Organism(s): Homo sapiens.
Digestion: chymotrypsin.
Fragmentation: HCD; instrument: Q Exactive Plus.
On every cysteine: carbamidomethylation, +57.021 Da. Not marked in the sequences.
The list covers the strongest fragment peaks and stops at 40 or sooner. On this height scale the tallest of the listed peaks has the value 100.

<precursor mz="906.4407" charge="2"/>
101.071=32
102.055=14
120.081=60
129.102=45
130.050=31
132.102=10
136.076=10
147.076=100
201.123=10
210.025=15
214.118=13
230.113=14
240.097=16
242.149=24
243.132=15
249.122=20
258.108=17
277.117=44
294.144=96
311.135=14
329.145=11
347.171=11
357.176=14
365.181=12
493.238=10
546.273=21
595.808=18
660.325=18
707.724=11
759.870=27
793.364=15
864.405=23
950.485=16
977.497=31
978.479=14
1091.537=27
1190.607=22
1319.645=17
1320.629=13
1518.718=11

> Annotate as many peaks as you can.
imm(Q) (101.071) | imm(E) (102.055) | imm(F) (120.081) | y1-NH3 (130.050) | y1 (147.076) | int. NV (214.118) | int. EQ-CO (230.113) | int. EQ-H2O (240.097) | a2 (249.122) | int. EQ (258.108) | b2 (277.117) | y2 (294.144) | int. EQA-H2O (311.135) | int. EQA (329.145) | y3-H2O (347.171) | int. VEQ (357.176) | y3 (365.181) | y4 (493.238) | b10^2 (546.273) | b11^2 (595.808) | b12^2 (660.325) | b14^2 (759.870) | b7 (793.364) | b8 (864.405) | b9 (977.497) | b10 (1091.537) | b11 (1190.607) | b12 (1319.645) | b14 (1518.718)

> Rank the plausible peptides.
#1 FETSAKEAINVEQAFQ | 99%

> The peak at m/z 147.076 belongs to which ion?
Ion: y1. m/z: 147.076. Corresponds to the last residue (Q), charge 1+.

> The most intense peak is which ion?
m/z: 147.076 | Ion: y1 | Description: the last residue (Q), charge 1+

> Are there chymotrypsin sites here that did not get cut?
2 missed: after F1 and F15.